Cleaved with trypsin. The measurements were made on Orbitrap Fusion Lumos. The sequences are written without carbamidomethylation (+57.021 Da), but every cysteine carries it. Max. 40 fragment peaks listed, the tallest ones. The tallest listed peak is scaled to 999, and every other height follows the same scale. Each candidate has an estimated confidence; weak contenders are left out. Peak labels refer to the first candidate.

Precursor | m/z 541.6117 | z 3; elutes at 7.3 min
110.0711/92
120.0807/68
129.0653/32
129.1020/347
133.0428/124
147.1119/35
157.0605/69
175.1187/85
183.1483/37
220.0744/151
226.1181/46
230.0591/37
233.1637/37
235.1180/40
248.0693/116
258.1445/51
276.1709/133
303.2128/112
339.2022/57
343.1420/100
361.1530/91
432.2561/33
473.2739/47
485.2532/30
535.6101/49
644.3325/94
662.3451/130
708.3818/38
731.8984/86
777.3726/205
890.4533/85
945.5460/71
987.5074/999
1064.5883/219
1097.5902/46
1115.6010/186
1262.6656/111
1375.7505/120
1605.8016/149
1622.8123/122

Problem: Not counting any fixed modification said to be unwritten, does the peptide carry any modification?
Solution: Modifications to report: none.

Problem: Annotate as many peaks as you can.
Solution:
120.0807	imm F
133.0428	a1
175.1187	y1
220.0744	a2
230.0591	b2-H2O
248.0693	b2
258.1445	int(EK)
276.1709	int(FK)
303.2128	y2
343.1420	b3-H2O
361.1530	b3
432.2561	y3
485.2532	y8-H2O++
535.6101	prec-H2O+++
644.3325	y5-H2O
662.3451	y5
731.8984	y12++
777.3726	y6
890.4533	y7
987.5074	y8
1097.5902	y9-H2O
1115.6010	y9
1262.6656	y10
1375.7505	y11
1622.8123	prec

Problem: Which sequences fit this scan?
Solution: CSLFKPLDETEKR
Conf.: 0.99

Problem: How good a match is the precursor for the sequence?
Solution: The mass error is -0.1 ppm, as the calculated m/z is 541.6117.

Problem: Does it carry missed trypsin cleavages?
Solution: Missed cleavage count: 1; located after K12.

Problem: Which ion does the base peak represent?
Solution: The peak at m/z 987.5074 is the ion y8, which here means the last 8 residues (PLDETEKR), charge 1+.

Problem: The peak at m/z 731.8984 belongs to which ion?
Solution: The peak at m/z 731.8984 belongs to y12++, i.e. the last 12 residues (SLFKPLDETEKR), charge 2+.